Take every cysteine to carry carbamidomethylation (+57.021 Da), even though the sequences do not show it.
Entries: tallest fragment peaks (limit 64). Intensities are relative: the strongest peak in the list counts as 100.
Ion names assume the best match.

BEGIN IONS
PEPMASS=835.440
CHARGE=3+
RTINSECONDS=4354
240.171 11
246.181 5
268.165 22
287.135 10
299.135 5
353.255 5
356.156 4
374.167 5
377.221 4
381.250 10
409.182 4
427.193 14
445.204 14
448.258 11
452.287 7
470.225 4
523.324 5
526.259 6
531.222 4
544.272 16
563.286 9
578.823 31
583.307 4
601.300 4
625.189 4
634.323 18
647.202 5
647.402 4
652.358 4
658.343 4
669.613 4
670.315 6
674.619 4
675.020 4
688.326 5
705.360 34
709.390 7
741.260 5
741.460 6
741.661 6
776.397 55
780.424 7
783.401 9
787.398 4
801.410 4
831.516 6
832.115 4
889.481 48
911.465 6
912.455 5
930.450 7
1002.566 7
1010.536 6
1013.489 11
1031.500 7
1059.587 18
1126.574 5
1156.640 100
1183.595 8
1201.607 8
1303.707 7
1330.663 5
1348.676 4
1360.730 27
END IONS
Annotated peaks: 246.181 y(2)+ +VK, 377.221 y(3)+ +M, 448.258 y(4)+ +A, 563.286 y(5)+ +D, 634.323 y(6)+ +A, 705.360 y(7)+ +A, 776.397 y(8)+ +A, 889.481 y(9)+ +L, 1002.566 y(10)+ +I, 1059.587 y(11)+ +G, 1156.640 y(12)+ +P, 578.823 y(12)++, 1303.707 y(13)+ +F, 652.358 y(13)++, 1360.730 y(14)+ +G, 287.135 b(3)+ +SAQ, 374.167 b(4)+ +S, 445.204 b(5)+ +A, 544.272 b(6)+ +V, 601.300 b(7)+ +G, 688.326 b(8)+ +S, 801.410 b(9)+ +I, 930.450 b(10)+ +E, 1031.500 b(11)+ +T, 1201.607 b(13)+ +IG, 1348.676 b(14)+ +F, 356.156 b(4)-H2O+, 427.193 b(5)-H2O+, 526.259 b(6)-H2O+, 670.315 b(8)-H2O+, 783.401 b(9)-H2O+, 1013.489 b(11)-H2O+, 1126.574 b(12)-H2O+, 1183.595 b(13)-H2O+, 1330.663 b(14)-H2O+, 268.165 int(PGI), 381.250 int(PGIL), 452.287 int(PGILA), 523.324 int(PGILAA)
What it could be:
#1 SAQSAVGSIETIGFPGILAAADAMVK - 0.99
Chemical formula: C110H182N28O36S
Calculated mass: 2503.2992 Da
Protein match: Carboxysome shell protein CcmK4 (ccmK4, P73407)
Position in protein: 2-27
Taxon: Synechocystis sp.
Precursor neutral mass: 2503.298 Da
Order taken from the database: S1-Q3, V25-K26

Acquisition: Material from Synechocystis sp. PCC 6803 substr. GT-I was analysed. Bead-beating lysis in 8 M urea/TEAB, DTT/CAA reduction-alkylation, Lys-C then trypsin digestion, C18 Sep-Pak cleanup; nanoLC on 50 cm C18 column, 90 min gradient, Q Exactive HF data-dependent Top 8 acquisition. Protease used: trypsin. Instrument: Q Exactive HF (fragmentation by HCD).